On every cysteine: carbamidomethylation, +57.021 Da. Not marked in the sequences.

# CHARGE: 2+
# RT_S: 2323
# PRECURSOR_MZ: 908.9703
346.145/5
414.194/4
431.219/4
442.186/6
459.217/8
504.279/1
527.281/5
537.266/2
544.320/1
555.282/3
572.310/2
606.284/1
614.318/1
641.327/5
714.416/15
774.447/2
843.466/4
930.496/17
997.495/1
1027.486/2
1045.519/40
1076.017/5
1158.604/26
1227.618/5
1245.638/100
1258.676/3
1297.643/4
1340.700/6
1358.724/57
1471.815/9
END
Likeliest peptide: SSGNLLSIDSEPIEISR - firm, 99%
Modified residues: none | Elemental formula: C76H129N21O30 | Monoisotopic mass: 1815.9214 Da | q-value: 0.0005 | Residues whose order the peaks leave open: S1-N4, P12-I13, E14-R17
Fragment matches: 459.217 = b5+, 504.279 = y4+, 555.282 = b6-NH3+, 572.310 = b6+, 614.318 = y11-H2O++, 641.327 = b7-H2O+, 714.416 = y6+, 843.466 = y7+, 930.496 = y8+, 1045.519 = y9+, 1158.604 = y10+, 1227.618 = y11-H2O+, 1245.638 = y11+, 1340.700 = y12-H2O+, 1358.724 = y12+, 1471.815 = y13+

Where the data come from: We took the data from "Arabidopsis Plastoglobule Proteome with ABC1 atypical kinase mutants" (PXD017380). Organism of origin: Arabidopsis thaliana. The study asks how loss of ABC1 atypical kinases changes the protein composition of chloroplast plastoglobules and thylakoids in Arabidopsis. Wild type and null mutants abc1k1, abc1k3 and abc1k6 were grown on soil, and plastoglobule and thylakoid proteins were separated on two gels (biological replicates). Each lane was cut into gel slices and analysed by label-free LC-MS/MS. Sample conditions: strain: Col-0; time: 2.5 weeks growth; medium: soil, 16 hour photoperiod. Digestion protease: trypsin. These spectra were measured on Q Exactive.